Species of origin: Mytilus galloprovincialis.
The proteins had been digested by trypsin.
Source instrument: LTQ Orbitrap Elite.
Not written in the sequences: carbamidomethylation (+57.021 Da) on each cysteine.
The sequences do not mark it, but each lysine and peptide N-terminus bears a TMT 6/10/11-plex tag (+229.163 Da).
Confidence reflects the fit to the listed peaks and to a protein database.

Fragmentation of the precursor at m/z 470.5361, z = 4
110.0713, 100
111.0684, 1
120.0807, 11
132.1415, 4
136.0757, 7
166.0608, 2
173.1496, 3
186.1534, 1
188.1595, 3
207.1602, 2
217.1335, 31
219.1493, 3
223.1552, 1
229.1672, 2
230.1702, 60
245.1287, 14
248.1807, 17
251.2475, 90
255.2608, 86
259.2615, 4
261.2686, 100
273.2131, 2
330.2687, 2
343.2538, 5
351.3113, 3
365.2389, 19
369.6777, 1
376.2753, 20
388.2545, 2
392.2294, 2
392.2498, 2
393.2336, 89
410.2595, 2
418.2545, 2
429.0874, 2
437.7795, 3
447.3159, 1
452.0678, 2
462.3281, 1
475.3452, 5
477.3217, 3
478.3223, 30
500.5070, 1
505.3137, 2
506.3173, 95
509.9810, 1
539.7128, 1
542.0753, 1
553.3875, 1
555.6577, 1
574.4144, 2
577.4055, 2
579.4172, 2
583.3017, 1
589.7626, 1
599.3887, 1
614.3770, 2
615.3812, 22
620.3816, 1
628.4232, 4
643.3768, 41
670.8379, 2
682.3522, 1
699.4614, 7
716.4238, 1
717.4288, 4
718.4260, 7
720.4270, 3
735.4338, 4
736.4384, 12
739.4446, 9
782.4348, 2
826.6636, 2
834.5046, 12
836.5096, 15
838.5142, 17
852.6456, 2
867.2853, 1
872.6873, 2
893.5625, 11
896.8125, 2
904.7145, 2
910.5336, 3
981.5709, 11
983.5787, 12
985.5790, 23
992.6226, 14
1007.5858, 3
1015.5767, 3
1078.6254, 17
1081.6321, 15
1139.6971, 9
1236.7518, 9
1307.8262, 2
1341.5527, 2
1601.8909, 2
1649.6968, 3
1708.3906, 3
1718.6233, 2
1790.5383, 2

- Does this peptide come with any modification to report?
  No, there is none to report.

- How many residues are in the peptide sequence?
  Its length is 9 residues.

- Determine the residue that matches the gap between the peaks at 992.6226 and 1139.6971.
  The two peaks differ by 147.0745; this matches phenylalanine (F), residue mass 147.0684.

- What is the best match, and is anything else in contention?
  YLHPFVCKK
Posterior probability: 99%

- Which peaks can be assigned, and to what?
  immonium H = 110.07 | immonium F = 120.08 | immonium Y = 136.08 | internal PF-CO = 217.13 | tag ion = 230.17 | internal PF = 245.13 | a1 = 365.24 | y1 = 376.28 | b1 = 393.23 | a2 = 478.32 | b2 = 506.32 | a3 = 615.38 | b3 = 643.38 | y8-NH3 2+ = 735.43 | y3 = 893.56 | y4 = 992.62 | y5 = 1139.70 | y6 = 1236.75

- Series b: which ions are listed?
  b1, b2 and b3.